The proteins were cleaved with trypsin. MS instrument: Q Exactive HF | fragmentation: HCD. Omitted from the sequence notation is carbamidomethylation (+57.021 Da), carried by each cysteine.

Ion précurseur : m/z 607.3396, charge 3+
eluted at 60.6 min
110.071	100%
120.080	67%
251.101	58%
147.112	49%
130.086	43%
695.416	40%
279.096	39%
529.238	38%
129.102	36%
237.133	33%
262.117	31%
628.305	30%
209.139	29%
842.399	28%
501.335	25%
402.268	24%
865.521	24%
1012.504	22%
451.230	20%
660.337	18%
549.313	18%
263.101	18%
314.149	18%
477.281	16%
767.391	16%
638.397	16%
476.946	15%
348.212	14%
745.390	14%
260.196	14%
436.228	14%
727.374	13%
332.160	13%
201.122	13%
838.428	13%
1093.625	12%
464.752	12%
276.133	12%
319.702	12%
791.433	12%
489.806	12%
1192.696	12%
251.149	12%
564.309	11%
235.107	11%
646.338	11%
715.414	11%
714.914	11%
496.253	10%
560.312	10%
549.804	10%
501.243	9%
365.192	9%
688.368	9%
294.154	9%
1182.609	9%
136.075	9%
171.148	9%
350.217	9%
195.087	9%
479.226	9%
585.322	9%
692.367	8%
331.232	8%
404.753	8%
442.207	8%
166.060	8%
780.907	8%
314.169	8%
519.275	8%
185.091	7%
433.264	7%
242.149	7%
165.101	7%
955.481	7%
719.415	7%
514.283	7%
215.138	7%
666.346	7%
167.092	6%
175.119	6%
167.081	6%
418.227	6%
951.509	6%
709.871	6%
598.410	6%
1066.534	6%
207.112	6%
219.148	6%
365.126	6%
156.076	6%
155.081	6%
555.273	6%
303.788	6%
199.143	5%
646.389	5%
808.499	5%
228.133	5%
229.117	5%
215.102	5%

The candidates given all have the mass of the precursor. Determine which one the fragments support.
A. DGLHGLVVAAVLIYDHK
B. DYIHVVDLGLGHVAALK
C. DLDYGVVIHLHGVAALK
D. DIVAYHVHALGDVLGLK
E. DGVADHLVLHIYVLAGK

Best fit: B
Series b and y, matched ions: 3 for A, 30 for B, 15 for C, 6 for D and 1 for E.

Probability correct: 0.99
Peaks accounted for:
- 110.07: immonium H
- 129.10: y1-H2O
- 130.09: y1-NH3
- 136.08: immonium Y
- 147.11: y1
- 167.09: int GH-CO
- 171.15: int VV-CO
- 195.09: int GH
- 199.14: int VV
- 201.12: int DL-CO
- 209.14: int HV-CO
- 215.10: int VD
- 228.13: int GLG
- 229.12: int DL
- 237.13: int HV
- 242.15: int VAA
- 251.10: a2
- 251.15: int IH
- 260.20: y2
- 279.10: b2
- 294.15: int GHV
- 314.17: int VVD
- 319.70: y6^2+
- 331.23: y3
- 348.21: y7^2+
- 350.22: int IHV
- 365.19: int GLGH
- 402.27: y4
- 404.75: y8^2+
- 433.26: y9^2+
- 451.23: int HVVD
- 476.95: y14^3+
- 477.28: y14^3+ isotope
- 489.81: y10^2+
- 501.24: a4
- 501.34: y5
- 529.24: b4
- 628.31: b5
- 638.40: y6
- 646.39: y13^2+
- 660.34: b12^2+
- 695.42: y7
- 709.87: b13^2+
- 714.91: y14^2+
- 715.41: y14^2+ isotope
- 727.37: b6
- 745.39: b14^2+
- 780.91: b15^2+
- 808.50: y8
- 842.40: b7
- 865.52: y9
- 955.48: b8
- 1012.50: b9
- 1093.63: y11
- 1182.61: b11
- 1192.70: y12